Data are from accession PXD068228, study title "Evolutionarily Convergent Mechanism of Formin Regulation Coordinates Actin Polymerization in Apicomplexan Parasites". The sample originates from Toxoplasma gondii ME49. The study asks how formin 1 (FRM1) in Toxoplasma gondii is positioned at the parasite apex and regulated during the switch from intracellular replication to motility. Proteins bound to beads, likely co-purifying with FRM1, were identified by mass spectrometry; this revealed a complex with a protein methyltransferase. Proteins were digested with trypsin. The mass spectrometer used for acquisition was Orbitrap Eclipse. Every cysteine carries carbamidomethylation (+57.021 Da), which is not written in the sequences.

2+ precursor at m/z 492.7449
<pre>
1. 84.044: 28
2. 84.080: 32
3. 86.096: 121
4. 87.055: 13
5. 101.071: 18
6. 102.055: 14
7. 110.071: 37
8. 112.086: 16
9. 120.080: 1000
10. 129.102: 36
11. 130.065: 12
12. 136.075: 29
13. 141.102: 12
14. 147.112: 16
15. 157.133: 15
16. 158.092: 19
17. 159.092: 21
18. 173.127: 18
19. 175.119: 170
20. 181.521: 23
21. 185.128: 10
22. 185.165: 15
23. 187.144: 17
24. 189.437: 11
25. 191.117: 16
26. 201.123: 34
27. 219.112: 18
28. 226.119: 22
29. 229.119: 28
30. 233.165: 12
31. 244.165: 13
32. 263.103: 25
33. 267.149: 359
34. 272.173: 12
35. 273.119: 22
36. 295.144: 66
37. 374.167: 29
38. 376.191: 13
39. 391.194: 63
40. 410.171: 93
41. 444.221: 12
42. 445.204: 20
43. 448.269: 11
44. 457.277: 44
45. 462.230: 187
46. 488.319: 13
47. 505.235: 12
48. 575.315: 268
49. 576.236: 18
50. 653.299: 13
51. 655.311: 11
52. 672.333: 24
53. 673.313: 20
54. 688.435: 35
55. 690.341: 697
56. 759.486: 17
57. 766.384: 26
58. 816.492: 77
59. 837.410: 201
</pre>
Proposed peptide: FFDLATDR 0.99
Mods: none | Molecular formula: C45H65N11O14 | Precursor mass error: +4.1 ppm | Matched intensity: 83% | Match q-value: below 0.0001 | Source protein: DNA-directed RNA polymerase subunit beta (POLR1B, S8F8D7) | Location: 478-485 | Protein's organism: Toxoplasma gondii | Stretches of unproven order: T6-D7
Labelled peaks:
- 175.119: y1
- 391.194: y3
- 462.230: y4
- 575.315: y5
- 690.341: y6
- 837.410: y7
- 295.144: b2
- 410.171: b3
- 158.092: y1-NH3
- 273.119: y2-NH3
- 374.167: y3-NH3
- 444.221: y4-H2O
- 445.204: y4-NH3
- 672.333: y6-H2O
- 673.313: y6-NH3
- 267.149: a2
- 157.133: internal-LA-CO
- 185.128: internal-LA
- 201.123: internal-DL-CO
- 229.119: internal-DL
- 263.103: internal-FD
- 86.096: immonium L/I
- 112.086: immonium R-NH3
- 120.080: immonium F